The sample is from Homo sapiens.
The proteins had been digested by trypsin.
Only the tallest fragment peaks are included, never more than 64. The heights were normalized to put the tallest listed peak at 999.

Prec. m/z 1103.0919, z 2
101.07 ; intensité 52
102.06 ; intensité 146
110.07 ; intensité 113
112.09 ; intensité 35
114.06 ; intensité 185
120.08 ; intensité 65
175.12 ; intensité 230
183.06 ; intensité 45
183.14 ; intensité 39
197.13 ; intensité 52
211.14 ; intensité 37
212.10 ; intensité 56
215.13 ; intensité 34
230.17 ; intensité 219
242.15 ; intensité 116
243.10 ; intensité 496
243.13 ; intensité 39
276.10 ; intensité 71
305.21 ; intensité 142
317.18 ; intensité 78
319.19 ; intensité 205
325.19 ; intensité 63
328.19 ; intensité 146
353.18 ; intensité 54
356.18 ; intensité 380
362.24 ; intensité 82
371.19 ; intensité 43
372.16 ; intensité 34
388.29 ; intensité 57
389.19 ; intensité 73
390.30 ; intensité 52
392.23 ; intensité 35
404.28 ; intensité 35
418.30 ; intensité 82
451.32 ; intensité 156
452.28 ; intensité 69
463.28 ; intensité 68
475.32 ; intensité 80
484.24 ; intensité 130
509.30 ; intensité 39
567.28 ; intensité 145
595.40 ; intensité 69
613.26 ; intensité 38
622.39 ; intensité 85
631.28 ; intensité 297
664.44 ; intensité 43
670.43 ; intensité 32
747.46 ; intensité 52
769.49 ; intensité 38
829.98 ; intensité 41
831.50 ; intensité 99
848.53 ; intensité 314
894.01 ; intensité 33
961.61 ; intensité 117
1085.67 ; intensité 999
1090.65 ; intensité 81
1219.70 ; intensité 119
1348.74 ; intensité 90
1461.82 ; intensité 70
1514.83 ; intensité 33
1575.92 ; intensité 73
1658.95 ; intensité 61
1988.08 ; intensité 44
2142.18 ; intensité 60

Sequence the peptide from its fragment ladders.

The precursor m/z of 1103.0919 at charge 2+ translates to a neutral mass of 2204.169 Da.

The y series goes from the C-terminus, and its starting value is water plus a proton (19.018):
y1 175.12: +156.10 = R
y3 664.44: +489.32 = a gap (could be G + K(+304.21), in either order)
y5 848.53: +184.09 = a gap (could be P + S, in either order)
y6 961.61: +113.08 = L/I
y7 1090.65: +129.04 = E
y8 1219.70: +129.05 = E
y9 1348.74: +129.04 = E
y10 1461.82: +113.08 = L/I
Final y -> MH+: 743.36 = a gap, not read here

The b ions, taken from the N-terminus, build up from a proton (1.007):
b1 114.06: +113.05 = A with the terminal +42.01
b2 243.10: +129.04 = E
b3 356.18: +113.08 = L/I
b4 484.24: +128.06 = Q
b5 631.28: +147.04 = M(+15.99)

Across the two ladders, b 631.28 to the complement of y 1461.82: 113.08 = L/I

Partial sequence: [Acetyl]-AELQM[Oxidation]LLEEEL[gap 184.09][gap 489.32]R. Each L may be isoleucine.

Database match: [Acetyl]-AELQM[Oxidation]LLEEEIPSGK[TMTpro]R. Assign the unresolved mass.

184.09: PS, 184.085 by calculation
489.32: GK[TMTpro], 489.324 by calculation
Its calculated mass is 2204.168 Da, and the precursor gives 2204.169.

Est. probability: 99%
Assignments: 243.10 [b2], 356.18 [b3], 848.53 [y5], 631.28 [b5], 175.12 [y1], 114.06 [b1], 328.19 [a3], 102.06 [imm E], 567.28 [b5-CH4SO], 305.21 [intact tag], 484.24 [b4], 1219.70 [y8], 961.61 [y6], 831.50 [y5-NH3], 1348.74 [y9], 1090.65 [y7], 389.19 [int(LQM[Oxidation])], 1461.82 [y10], 353.18 [int(ELQ-H2O)], 101.07 [imm Q], 371.19 [int(ELQ)], 664.44 [y3], 613.26 [b5-H2O], 112.09 [imm R-NH3]